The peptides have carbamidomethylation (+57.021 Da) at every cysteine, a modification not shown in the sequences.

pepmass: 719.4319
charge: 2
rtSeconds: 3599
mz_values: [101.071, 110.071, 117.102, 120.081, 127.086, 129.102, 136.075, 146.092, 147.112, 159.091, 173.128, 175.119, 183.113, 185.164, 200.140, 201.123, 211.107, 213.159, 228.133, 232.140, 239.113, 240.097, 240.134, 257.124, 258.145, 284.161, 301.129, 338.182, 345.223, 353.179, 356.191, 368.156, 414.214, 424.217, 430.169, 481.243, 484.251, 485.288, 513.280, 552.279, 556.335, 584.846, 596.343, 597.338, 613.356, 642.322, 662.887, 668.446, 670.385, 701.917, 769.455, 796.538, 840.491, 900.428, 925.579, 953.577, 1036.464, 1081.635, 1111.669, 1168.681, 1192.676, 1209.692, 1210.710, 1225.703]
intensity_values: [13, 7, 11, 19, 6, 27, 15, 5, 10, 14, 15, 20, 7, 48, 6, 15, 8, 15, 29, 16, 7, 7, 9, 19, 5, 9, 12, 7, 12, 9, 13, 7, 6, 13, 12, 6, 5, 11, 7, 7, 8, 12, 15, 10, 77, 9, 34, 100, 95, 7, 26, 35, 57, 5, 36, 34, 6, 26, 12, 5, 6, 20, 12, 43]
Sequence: LVGGWEKPIIIGR, 0.99
Mods: none
Monoisotopic mass: 1436.8504 Da
Precursor error: -0.8 ppm
Share of listed intensity explained: 47%
Backbone bonds with an ion: 10 of 12
Protein: Isocitrate dehydrogenase [NADP] (A0A7M7GAJ9)
Location: 190-202
Protein's organism: Nasonia vitripennis
Residues whose order the peaks leave open: P8-I10
Matched peaks: 175.119 (y1 +R), 232.140 (y2 +G), 345.223 (y3 +I), 668.446 (y6 +PII), 796.538 (y7 +K), 925.579 (y8 +E), 1111.669 (y9 +W), 556.335 (y9^2), 1168.681 (y10 +G), 584.846 (y10^2), 1225.703 (y11 +G), 613.356 (y11^2), 662.887 (y12^2 +V), 213.159 (b2 +LV), 513.280 (b5 +GGW), 642.322 (b6 +E), 185.164 (a2), 485.288 (a5), 240.134 (internal EK-18), 258.145 (internal EK), 301.129 (internal GGW), 430.169 (internal GGWE), 159.091 (imm(W))
Looks chimeric with: VQQQLAVPGVLER/2 at m/z 718.92, with 228.133 (b2), 356.191 (b3), 484.251 (b4), 597.338 (b5), 670.385 (y6), 769.455 (y7), 840.491 (y8), 953.577 (y9), 1081.635 (y10), 1209.692 (y11)

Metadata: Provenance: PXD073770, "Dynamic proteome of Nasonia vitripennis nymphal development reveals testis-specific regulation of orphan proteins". Species sampled: Nasonia vitripennis. Digest: trypsin. Instrument used: Q Exactive HF.